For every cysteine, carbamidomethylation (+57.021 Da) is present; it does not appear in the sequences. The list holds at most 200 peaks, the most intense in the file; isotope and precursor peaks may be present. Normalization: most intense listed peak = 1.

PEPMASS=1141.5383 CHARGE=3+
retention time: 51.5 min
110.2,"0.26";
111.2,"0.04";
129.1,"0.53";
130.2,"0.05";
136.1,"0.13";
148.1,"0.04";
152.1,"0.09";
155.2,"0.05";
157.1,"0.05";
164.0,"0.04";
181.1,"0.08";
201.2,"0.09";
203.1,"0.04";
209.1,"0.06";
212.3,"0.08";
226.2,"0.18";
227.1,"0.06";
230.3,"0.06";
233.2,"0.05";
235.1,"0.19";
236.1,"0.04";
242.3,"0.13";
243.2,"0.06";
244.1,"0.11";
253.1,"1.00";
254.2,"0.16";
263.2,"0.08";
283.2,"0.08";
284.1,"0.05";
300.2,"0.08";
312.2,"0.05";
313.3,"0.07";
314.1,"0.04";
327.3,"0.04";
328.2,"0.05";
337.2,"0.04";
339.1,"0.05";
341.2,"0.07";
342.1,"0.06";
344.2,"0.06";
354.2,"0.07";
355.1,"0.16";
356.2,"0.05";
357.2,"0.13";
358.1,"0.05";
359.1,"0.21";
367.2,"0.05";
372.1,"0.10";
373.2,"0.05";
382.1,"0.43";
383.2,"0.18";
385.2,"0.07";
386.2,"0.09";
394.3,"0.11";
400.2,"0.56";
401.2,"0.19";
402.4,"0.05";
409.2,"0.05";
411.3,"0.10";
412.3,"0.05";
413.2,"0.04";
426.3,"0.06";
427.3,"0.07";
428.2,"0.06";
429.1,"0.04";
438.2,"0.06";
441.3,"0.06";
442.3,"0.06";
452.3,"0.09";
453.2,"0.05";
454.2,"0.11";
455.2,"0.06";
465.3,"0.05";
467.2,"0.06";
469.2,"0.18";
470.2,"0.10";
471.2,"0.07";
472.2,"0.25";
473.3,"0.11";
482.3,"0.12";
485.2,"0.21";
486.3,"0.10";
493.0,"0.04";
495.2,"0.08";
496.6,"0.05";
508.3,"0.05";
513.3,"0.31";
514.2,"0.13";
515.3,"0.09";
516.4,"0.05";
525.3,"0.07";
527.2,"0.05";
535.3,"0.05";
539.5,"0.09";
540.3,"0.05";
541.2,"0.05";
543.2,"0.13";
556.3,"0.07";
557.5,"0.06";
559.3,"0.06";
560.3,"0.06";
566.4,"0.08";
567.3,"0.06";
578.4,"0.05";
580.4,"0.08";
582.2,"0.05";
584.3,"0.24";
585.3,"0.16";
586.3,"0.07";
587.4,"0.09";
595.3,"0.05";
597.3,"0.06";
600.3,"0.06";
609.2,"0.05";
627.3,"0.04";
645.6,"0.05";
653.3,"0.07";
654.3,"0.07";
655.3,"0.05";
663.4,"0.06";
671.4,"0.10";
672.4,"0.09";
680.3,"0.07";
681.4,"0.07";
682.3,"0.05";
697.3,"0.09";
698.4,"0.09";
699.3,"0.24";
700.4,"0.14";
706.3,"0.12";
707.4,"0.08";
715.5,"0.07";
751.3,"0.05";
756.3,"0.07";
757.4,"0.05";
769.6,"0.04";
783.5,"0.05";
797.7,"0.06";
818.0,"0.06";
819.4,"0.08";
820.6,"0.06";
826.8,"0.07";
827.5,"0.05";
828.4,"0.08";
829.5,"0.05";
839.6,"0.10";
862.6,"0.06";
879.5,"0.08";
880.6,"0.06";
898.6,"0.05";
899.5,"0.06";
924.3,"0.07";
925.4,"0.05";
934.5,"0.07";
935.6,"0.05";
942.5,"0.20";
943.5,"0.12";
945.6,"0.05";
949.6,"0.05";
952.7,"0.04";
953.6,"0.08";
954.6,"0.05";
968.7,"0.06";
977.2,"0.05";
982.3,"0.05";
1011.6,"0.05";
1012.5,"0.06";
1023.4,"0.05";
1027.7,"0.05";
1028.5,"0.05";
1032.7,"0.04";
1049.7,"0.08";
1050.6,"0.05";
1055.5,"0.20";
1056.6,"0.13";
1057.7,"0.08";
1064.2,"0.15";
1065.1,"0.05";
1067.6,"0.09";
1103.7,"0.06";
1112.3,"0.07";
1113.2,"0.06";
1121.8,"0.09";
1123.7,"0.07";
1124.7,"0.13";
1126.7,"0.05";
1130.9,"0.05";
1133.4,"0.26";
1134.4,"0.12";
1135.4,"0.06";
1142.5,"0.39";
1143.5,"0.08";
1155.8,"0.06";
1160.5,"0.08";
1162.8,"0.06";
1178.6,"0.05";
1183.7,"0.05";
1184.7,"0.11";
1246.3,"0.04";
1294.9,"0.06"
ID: HDFIAN(deam)GGELKPQENPNAQAIQDDLKDIDSE (confidence 0.90)
Elemental formula: C145H224N40O56; Calculated monoisotopic mass: 3421.5910 Da; Mass error: +0.6 ppm; Bonds covered: 14 of 30; Protein: Intermembrane phospholipid transport system lipoprotein MlaA (mlaA, P76506); Species: Escherichia coli; Measured neutral mass: 3421.593 Da
Ions assigned: 253.1 is b2, 400.2 is b3, 382.1 is b3-18, 513.3 is b4, 110.2 is immonium H, 699.3 is b6, 584.3 is b5, 485.2 is a4, 942.5 is b9, 1055.5 is b10, 235.1 is y2, 401.2 is b3 iso1, 700.4 is b6 iso1, 514.2 is b4 iso1, 1056.6 is b10 iso1, 706.3 is y6, 1184.7 is y21^2, 671.4 is a6, 372.1 is a3, 1160.5 is y10-17, 819.4 is y7, 756.3 is b7, 934.5 is y8, 1183.7 is b11, 935.6 is y8 iso1, 148.1 is y1

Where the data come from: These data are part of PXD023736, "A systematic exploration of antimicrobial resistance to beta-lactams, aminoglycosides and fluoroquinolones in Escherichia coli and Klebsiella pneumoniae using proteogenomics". The sample originates from Escherichia coli. Sample conditions: material: cell pellet; medium: Mueller-Hinton II broth; time: overnight culture. Proteins were subjected to digestion with trypsin. Precursors were fragmented using HCD; instrument: Orbitrap Fusion Lumos. Fragments were measured at unit resolution, so match them within 0.5 m/z.